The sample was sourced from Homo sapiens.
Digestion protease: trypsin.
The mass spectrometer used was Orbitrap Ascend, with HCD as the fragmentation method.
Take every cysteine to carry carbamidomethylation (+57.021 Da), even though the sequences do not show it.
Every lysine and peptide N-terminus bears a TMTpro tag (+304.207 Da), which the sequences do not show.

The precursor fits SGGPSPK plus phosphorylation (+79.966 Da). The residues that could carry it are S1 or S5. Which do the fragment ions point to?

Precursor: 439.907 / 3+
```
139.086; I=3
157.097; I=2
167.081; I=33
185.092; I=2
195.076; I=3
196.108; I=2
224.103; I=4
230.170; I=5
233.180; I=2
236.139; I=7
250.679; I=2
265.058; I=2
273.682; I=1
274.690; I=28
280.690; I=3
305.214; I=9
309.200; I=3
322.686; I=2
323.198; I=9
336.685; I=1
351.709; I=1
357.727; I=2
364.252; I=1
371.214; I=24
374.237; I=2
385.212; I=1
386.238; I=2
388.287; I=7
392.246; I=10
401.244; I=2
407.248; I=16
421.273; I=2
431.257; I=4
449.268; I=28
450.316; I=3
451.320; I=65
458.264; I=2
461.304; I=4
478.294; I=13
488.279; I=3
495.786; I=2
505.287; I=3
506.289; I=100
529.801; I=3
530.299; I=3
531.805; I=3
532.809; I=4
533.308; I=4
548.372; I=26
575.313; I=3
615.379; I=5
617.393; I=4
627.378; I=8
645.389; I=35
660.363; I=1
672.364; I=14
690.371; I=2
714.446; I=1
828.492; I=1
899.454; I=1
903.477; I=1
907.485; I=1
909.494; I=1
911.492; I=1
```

Evidence: b1 at 392.246, b2 at 449.268 and b3 at 506.289. Fits S5. Does not fit S1. The answer is S5, corresponding to SGGPS[Phospho]PK.

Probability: 0.99
Fragment matches:
ion	m/z
y1	451.320
y2	548.372
y2^2	274.690
b1	392.246
b2	449.268
b3	506.289
y3-H3PO4	617.393
y3-H3PO4^2	309.200
y4-H3PO4	714.446
y4-H3PO4^2	357.727
y5-H3PO4^2	386.238
y6-H3PO4	828.492
b2-H2O	431.257
b3-H2O	488.279
b5-H3PO4	672.364
a1	364.252
a2	421.273
a3	478.294
precursor-H3PO4^3	407.248
internal PS[Phospho]	265.058
intact tag	305.214